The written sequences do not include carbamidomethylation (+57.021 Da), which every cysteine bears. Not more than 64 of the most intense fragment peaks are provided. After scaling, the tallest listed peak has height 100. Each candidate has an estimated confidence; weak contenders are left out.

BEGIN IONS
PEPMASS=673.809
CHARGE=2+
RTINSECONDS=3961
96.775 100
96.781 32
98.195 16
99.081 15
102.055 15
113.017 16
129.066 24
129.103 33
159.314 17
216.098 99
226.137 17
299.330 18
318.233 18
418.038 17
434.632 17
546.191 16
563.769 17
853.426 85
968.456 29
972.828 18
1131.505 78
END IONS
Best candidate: TNYDSFEETIK - very likely, 90%
Formula: C59H87N13O23
Cleavages seen: 3 of 10
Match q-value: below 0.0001
Protein: Uncharacterized membrane protein YhaH (yhaH, O07516)
Location: 39-49
Observed mass: 1345.603 Da
Residues the ladder does not order: T1-N2, S5-K11
Peaks accounted for: 853.426 -> y7, 968.456 -> y8, 1131.505 -> y9, 216.098 -> b2, 129.103 -> y1-H2O, 102.055 -> E immonium

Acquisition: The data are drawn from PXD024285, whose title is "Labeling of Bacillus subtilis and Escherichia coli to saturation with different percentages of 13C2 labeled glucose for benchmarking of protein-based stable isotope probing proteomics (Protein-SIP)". Organisms in this study: Escherichia coli and Bacillus subtilis subsp. subtilis 6051-HGW. Sample details: strain: ATCC 6051; material: cells; medium: Bacillus minimal medium with glucose; treatment: glucose-2-13C labeling; dose: 0% 13C2 glucose (natural abundance). Protein cleavage by trypsin. The spectra come from Q Exactive Plus, and fragmentation was by HCD.